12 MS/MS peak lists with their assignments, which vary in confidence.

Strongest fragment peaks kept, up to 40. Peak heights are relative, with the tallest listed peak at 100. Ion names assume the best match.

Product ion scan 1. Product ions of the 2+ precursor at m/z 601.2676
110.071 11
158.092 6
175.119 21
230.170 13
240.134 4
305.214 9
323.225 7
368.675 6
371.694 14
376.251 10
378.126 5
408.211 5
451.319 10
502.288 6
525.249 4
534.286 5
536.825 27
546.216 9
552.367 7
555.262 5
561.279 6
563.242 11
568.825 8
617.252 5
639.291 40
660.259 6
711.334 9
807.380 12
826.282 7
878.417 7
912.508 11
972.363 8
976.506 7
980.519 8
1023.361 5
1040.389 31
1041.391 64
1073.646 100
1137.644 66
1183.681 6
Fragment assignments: y1 +R (175.119), y5 (563.242), y7 +C[+45.9877]N (826.282), b1 +[+304.2071]-A (376.251), b2 +C[+45.9877] (525.249), b3 +N (639.291), b5 +PA (807.380), b6 +A (878.417), y1-NH3 (158.092), y3-NH3 (378.126), y5-NH3 (546.216), y6-NH3 (660.259), int(PAA) (240.134), intact tag (305.214)
Best hit: [+304.2071]-AC[+45.9877]NPAAC[+45.9877]R
Match confidence: 0.90
Not ruled out: -
Observed mass: 1200.521 Da

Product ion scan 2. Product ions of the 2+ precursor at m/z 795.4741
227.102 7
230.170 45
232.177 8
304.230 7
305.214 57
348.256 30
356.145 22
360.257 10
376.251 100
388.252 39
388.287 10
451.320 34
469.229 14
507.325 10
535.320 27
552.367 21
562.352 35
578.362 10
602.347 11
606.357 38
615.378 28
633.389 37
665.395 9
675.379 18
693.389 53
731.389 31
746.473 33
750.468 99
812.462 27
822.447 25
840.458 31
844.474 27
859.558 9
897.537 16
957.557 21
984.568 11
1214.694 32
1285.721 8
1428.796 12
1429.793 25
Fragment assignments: y1 +K(+304.21) (451.320), y2 +E(-18.01) (562.352), y3 +A (633.389), y4 +L (746.473), y5 +I (859.558), y8 +PEE (1214.694), b1 +(+304.21)-A (376.251), b3 +PE (602.347), b4 +E (731.389), b5 +I (844.474), b6 +L (957.557), y3-H2O (615.378), a1 (348.256), int(PEE) (356.145), int(PEEI) (469.229), intact tag (305.214)
Best hit: (+304.21)-APEEILAE(-18.01)K(+304.21)
Match confidence: 0.90
Not ruled out: -
Mass error: +0.9 ppm; Bonds covered: 7 of 8; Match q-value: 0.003; Observed mass: 1588.934 Da

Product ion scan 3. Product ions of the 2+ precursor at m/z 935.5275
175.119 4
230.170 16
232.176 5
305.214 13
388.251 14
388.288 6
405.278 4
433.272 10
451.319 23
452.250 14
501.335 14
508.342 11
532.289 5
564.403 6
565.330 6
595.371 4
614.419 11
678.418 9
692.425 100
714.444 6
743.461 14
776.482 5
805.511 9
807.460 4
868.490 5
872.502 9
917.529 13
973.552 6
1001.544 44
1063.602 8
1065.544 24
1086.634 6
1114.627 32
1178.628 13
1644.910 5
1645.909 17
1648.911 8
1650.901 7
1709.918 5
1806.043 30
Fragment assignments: y1 +K(+304.21) (451.319), y2 +G (508.342), y3 +S (595.371), y4 +P (692.425), y5 +I (805.511), y7 +EE (1063.602), b1 +(+304.21)-M(+15.99) (452.250), b2 +L (565.330), b3 +L (678.418), b4 +E (807.460), b6 +EE (1065.544), b7 +I (1178.628), y6-NH3 (917.529), b2-CH4SO (501.335), b3-CH4SO (614.419), b4-CH4SO (743.461), b5-CH4SO (872.502), b6-CH4SO (1001.544), b7-CH4SO (1114.627), intact tag (305.214)
Best hit: (+304.21)-M(+15.99)LLEEEIPSGK(+304.21)
Match confidence: 0.99
Not ruled out: -
Mass error: -0.5 ppm; Bonds covered: 9 of 10; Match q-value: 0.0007; Observed mass: 1869.040 Da

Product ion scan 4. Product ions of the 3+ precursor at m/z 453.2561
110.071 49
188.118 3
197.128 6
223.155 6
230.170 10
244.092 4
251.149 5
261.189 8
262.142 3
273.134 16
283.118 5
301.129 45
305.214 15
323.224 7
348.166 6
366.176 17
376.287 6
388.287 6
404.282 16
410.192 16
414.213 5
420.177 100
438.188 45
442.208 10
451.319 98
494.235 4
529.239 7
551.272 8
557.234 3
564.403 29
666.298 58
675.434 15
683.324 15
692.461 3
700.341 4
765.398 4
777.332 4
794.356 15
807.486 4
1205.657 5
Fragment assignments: y1 +K(+304.21) (451.319), y2 +L (564.403), y3 +Q (692.461), y4 +D (807.486), b2 +HY (301.129), b3 +H (438.188), b4 +I (551.272), b5 +D (666.298), b6 +Q (794.356), y3-NH3 (675.434), b2-H2O (283.118), b3-H2O (420.177), b6-NH3 (777.332), a2 (273.134), a3 (410.192), int(HI-CO) (223.155), int(DQ) (244.092), int(HI) (251.149), int(HID) (366.176), int(YHI) (414.213), int(HIDQ) (494.235), int(YHID) (529.239), Imm-H (110.071), intact tag (305.214)
Best hit: HYHIDQLK(+304.21)
Match confidence: 0.99
Not ruled out: -
Mass error: -0.7 ppm; Bonds covered: 6 of 7; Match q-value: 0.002; Observed mass: 1356.746 Da

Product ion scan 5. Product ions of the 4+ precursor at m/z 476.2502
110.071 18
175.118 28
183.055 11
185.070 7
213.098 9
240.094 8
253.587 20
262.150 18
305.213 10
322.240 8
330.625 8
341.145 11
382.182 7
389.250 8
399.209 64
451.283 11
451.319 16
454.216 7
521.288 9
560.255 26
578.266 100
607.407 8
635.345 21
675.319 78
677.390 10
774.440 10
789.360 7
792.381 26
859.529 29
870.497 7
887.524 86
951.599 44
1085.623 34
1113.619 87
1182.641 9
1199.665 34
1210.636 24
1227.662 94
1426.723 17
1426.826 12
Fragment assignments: y1 +R (175.118), y2 +S (262.150), y3 +H (399.209), y5 +P(+15.99)Y (675.319), y6 +N (789.360), b2 +(+304.21)-TD (521.288), b3 +R (677.390), b4 +P (774.440), b5 +L (887.524), b7 +PE (1113.619), b8 +N (1227.662), y3-NH3 (382.182), b5-NH3 (870.497), b8-NH3 (1210.636), a5 (859.529), a7 (1085.623), a8 (1199.665), int(PEN) (341.145), Imm-H (110.071), intact tag (305.213)
Best hit: (+304.21)-TDRPLPENP(+15.99)YHSR
Match confidence: 0.65
Not ruled out: -
Observed mass: 1900.972 Da

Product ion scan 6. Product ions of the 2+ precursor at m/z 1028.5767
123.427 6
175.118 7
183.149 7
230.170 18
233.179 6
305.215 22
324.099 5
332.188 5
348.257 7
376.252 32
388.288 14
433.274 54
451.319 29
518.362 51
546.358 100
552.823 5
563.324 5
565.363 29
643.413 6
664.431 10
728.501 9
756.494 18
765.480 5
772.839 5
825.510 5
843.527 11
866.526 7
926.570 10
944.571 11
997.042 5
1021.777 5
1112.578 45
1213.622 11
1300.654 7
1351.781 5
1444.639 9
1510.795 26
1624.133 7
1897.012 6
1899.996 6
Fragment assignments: y1 +K[+304.2071] (451.319), y2 +N (565.363), y3 +V (664.431), y4 +T (765.480), y5 +T (866.526), y7 +PC[+45.9877] (1112.578), y8 +T (1213.622), y9 +S (1300.654), y11 +PI (1510.795), b1 +[+304.2071]-A (376.252), b2 +G (433.274), b3 +L (546.358), b4 +P (643.413), b5 +I (756.494), b6 +S (843.527), b7 +T (944.571), b6-H2O (825.510), b7-H2O (926.570), a1 (348.257), a3 (518.362), a5 (728.501), intact tag (305.215)
Best hit: [+304.2071]-AGLPISTPC[+45.9877]TTVNK[+304.2071]
Match confidence: 0.90
Not ruled out: -
Observed mass: 2055.139 Da

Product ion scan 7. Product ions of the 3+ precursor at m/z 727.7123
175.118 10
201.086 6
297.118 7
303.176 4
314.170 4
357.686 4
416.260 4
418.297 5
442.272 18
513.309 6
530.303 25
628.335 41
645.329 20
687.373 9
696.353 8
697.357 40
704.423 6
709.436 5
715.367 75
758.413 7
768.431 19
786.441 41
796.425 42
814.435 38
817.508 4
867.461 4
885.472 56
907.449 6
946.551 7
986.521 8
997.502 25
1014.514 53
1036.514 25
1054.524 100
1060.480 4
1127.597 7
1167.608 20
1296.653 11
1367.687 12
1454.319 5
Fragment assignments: y1 +R (175.118), y2 +Q (303.176), y3 +L (416.260), y4 +N (530.303), y5 +D (645.329), y6 +I (758.413), y8 +E(-18.01)Q (997.502), y9 +G (1054.524), y10 +L (1167.608), y11 +E (1296.653), y12 +A (1367.687), b1 +(+304.21)-H (442.272), b2 +A (513.309), b3 +D (628.335), b4 +S (715.367), b5 +V (814.435), b6 +A (885.472), b7 +E (1014.514), b8 +L (1127.597), y9-H2O (1036.514), b4-H2O (697.357), b5-H2O (796.425), b6-H2O (867.461), a4 (687.373), a5 (786.441), a7 (986.521), int(AE) (201.086), int(GE(-18.01)Q) (297.118), int(AEL) (314.170)
Best hit: (+304.21)-HADSVAELGE(-18.01)QIDNLQR
Match confidence: 0.85
Not ruled out: -
Mass error: +0.2 ppm; Bonds covered: 15 of 16; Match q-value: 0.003; Observed mass: 2180.115 Da

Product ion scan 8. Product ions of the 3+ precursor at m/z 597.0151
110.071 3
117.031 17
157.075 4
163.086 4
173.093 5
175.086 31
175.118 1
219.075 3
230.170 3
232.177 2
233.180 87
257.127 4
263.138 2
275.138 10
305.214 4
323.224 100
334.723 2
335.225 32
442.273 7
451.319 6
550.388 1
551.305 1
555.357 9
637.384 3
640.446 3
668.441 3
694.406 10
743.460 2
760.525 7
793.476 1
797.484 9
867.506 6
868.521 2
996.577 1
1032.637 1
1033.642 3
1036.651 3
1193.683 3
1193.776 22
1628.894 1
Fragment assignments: y1 +K(+304.21) (451.319), y3 +GE (637.384), y4 +G (694.406), y5 +V (793.476), b1 +(+304.21)-H (442.273), b2 +L (555.357), b3 +I (668.441), b3++ (334.723), b4 +E (797.484), b5 +A (868.521), b6 +Q (996.577), a3 (640.446), Imm-H (110.071), intact tag (305.214)
Best hit: (+304.21)-HLIEAQVGGEK(+304.21)
Match confidence: 0.90
Not ruled out: -
Mass error: -8.7 ppm; Bonds covered: 9 of 10; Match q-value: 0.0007; Observed mass: 1788.023 Da

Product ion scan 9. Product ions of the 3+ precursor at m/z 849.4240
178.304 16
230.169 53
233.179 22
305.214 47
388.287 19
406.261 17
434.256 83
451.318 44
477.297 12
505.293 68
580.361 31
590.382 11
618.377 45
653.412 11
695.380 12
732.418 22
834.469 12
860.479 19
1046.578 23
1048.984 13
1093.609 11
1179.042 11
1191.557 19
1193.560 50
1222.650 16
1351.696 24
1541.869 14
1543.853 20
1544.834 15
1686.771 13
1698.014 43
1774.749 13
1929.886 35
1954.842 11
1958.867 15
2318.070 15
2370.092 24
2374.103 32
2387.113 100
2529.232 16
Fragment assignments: y1 +K(+304.21) (451.318), y2 +E (580.361), y3 +D (695.380), y6 +LER (1093.609), y7 +E (1222.650), y8 +E (1351.696), y11 +GM(+31.99)D (1686.771), b1 +(+304.21)-E (434.256), b2 +A (505.293), b3 +I (618.377), b4 +N (732.418), b5 +Q (860.479), y4-NH3 (834.469), a1 (406.261), a2 (477.297), a3 (590.382), intact tag (305.214)
Best hit: (+304.21)-EAINQGM(+31.99)DEELERDEK(+304.21)
Match confidence: 0.85
Not ruled out: -
Mass error: +1.5 ppm; Bonds covered: 11 of 15; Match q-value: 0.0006; Observed mass: 2545.250 Da

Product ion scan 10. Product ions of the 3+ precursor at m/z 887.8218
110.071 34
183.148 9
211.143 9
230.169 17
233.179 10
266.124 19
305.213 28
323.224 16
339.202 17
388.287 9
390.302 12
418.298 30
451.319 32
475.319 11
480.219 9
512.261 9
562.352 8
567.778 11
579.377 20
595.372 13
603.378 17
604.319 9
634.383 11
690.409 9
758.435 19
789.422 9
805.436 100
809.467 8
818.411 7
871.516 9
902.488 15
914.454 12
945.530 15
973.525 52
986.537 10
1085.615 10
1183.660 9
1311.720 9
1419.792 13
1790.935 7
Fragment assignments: no ion series assigned
Best hit: unidentified
Observed mass: 2660.444 Da

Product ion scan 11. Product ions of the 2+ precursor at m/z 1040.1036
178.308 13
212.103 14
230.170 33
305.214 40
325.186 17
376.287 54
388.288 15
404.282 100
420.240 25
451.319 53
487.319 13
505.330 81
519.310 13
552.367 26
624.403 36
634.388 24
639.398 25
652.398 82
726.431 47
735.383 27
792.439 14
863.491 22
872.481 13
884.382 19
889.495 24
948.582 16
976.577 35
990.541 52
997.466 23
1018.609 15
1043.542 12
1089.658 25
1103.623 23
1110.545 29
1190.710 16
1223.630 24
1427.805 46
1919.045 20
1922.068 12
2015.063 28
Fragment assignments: y1 +K(+304.21) (451.319), y2 +T (552.367), y3 +S (639.398), y4 +S (726.431), y5 +Y (889.495), y6 +T (990.541), y7 +I (1103.623), y10 +PNL (1427.805), b1 +(+304.21)-V (404.282), b2 +T (505.330), b3 +F (652.398), b5 +PN (863.491), b6 +L (976.577), b7 +I (1089.658), b8 +T (1190.710), b2-H2O (487.319), b3-H2O (634.388), a1 (376.287), a3 (624.403), a6 (948.582), int(PN) (212.103), int(PNL) (325.186), intact tag (305.214)
Best hit: (+304.21)-VTFPNLITYSSTK(+304.21)
Match confidence: 0.99
Not ruled out: -
Mass error: +0.8 ppm; Bonds covered: 11 of 12; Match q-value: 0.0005; Observed mass: 2078.193 Da

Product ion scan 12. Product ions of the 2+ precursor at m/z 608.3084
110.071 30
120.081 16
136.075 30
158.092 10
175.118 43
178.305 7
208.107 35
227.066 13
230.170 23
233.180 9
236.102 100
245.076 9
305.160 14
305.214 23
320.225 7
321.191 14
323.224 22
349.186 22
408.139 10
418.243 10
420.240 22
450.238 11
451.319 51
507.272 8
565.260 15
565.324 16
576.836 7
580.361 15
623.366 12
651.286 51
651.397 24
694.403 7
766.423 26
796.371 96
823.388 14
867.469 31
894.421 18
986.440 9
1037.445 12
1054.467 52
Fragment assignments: y1 +R (175.118), y4 +GAF (450.238), y7 +GAW(+31.99) (796.371), b1 +(+304.21)-D (420.240), b5 (823.388), b6 +A (894.421), y1-NH3 (158.092), y2-NH3 (305.160), y5-NH3 (651.286), Imm-F (120.081), intact tag (305.214)
Best hit: (+304.21)-DGAW(+31.99)GAFR
Match confidence: 0.90
Not ruled out: -
Mass error: +1.5 ppm; Bonds covered: 5 of 7; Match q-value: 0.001; Observed mass: 1214.602 Da

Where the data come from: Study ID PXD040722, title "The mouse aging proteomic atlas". Sample from Mus musculus. Proteolysis: trypsin. MS used: Orbitrap Fusion Lumos.